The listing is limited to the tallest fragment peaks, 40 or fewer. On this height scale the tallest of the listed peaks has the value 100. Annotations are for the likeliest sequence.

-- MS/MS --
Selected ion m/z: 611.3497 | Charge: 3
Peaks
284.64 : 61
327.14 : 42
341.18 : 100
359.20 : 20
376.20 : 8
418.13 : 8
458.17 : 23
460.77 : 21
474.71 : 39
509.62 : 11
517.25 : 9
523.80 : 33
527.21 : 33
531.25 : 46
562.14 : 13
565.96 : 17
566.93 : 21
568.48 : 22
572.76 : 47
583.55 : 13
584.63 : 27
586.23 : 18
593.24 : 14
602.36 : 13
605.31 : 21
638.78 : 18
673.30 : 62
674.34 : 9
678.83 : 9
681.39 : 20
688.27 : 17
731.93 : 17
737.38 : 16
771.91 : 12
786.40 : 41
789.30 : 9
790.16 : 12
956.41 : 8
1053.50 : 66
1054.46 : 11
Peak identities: {"y3 +SPR": 359.20, "y4 +V": 458.17, "y5 +Q": 586.23, "y6 +S": 673.30, "y7 +L": 786.40, "y9 +GL": 956.41, "y10 +P": 1053.50, "y10^2": 527.21, "b7^2": 523.80, "b11^2": 737.38, "b3-98^2": 284.64, "b4-98": 681.39, "b4-98^2": 341.18, "b6-98^2": 418.13, "b7-98^2": 474.71, "b8-98^2": 531.25, "b10-98^2": 638.78, "b10-18^2": 678.83, "b12-98^2": 731.93, "b12-18^2": 771.91, "b10^2 or b11-98^2": 688.27, "precursor-18^3": 605.31, "y6 13C": 674.34, "y10 13C": 1054.46}
Candidate sequences:
  (tmt)-RLS(ph)LPGLLSQVSPR (confidence 0.99)
Mods: a TMT 6/10/11-plex tag on the N-terminus and phosphorylation on S3
Calculated mass: 1831.0284 Da
Mass error: -0.6 ppm
Share of listed intensity explained: 70%
Organism: Homo sapiens
Observed mass: 1831.027 Da
Order taken from the database: R1-L4, G6-L7, S12-R14

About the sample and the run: Sample: Homo sapiens. Sample details: material: liver biopsy; clinical group: chronic hepatitis C virus infection; treatment: before and after direct-acting antiviral therapy mixed in TMT plex. Instrument: Orbitrap Fusion. Fragment m/z values are accurate only to about 0.5.